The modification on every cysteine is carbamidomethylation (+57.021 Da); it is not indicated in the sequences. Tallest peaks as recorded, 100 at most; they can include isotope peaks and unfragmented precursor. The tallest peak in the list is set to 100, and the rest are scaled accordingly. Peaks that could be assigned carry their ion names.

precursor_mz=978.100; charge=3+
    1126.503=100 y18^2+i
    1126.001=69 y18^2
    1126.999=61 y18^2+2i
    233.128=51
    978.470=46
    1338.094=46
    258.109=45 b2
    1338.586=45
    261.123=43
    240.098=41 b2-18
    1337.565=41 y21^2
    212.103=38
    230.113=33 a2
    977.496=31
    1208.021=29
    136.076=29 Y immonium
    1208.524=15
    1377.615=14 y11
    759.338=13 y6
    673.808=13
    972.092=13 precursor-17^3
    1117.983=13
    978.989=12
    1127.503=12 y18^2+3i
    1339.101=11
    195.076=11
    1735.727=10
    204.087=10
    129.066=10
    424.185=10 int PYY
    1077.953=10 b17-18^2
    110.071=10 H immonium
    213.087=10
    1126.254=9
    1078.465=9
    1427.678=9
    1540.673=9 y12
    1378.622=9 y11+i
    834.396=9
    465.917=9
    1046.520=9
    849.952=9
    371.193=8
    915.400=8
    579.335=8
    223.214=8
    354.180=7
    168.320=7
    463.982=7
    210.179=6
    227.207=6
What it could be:
- QEPYYPQQYGHYGYNQRPPYGYY as its M+1 isotope (55%)
Precursor neutral mass: 2931.278 Da (M+1 peak)

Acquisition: Sample from Homo sapiens. Sample details: material: formalin-fixed paraffin-embedded tumor tissue; clinical group: diffuse large B-cell lymphoma; mixed: patient tumor and super-SILAC cell line standard; extract: tryptic peptides, strong anion exchange fractionation. The technique used to fragment the peptides was HCD.